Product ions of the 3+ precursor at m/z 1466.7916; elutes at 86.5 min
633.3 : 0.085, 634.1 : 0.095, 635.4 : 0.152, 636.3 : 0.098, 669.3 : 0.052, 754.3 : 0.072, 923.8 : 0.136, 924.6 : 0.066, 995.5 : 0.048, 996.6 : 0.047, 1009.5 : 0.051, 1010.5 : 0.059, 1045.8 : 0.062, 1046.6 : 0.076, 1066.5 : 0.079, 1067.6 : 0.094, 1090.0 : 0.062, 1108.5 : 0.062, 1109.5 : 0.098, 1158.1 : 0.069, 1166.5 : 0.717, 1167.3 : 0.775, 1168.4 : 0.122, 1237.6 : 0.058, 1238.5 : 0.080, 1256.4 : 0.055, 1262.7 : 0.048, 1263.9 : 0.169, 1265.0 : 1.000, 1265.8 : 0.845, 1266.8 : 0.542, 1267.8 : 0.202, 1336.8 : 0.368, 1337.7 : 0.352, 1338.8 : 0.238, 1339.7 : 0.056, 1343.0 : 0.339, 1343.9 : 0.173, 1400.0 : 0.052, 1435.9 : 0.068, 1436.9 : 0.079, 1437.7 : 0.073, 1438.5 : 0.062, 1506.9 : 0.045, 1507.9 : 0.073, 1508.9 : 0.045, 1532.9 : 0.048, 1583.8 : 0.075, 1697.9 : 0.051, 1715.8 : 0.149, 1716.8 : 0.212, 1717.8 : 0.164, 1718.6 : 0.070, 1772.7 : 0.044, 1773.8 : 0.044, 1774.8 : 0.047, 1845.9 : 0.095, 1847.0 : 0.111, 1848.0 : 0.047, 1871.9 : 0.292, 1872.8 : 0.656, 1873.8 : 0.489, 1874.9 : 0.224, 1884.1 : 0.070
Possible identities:
* (tmtpro)-EEGPYEVEVTYDGVPVPGSPFPLEAVAPTK(tmtpro)PSK(tmtpro) | near certain
Modifications: a TMTpro tag on the N-terminus, a TMTpro tag on K30 and a TMTpro tag on K33
Calculated mass: 4397.3504 Da
Precursor error: +0.6 ppm
Explained intensity: 42%
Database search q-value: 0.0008
Protein match: Filamin-A (FLNA, P21333)
Location: 1037-1069
Organism: Homo sapiens
Peaks accounted for:
635.4  y3
1067.6  y4
1265.8  y6
633.3  y6(2+)
1336.8  y7
1435.9  y8
1506.9  y9
1845.9  y12
923.8  y12(2+)
1045.8  y14(2+)
1166.5  y17(2+)
1400.0  y22(2+)
1009.5  b6
1108.5  b7
1237.6  b8
1437.7  b10
1715.8  b12
1772.7  b13
1871.9  b14
1697.9  b12-H2O
1266.8  y6 iso1
1337.7  y7 iso1
1438.5  b10 iso1
1773.8  b13 iso1
1847.0  y12 iso1

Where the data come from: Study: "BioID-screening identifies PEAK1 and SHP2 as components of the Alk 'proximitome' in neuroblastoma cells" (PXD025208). Sampled organism(s): Homo sapiens. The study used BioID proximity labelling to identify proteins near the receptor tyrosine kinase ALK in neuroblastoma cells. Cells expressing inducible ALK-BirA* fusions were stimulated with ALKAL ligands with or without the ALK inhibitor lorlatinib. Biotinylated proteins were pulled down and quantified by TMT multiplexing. Sample conditions: strain: neuroblastoma cell line expressing inducible ALK-BirA*; material: cells; extract: streptavidin pull-down of biotinylated proteins. Proteins were subjected to digestion with trypsin. Peptides were fragmented with CID and the spectra were recorded on Orbitrap Fusion Lumos. Fragment masses are of low resolution, good to about 0.5 m/z.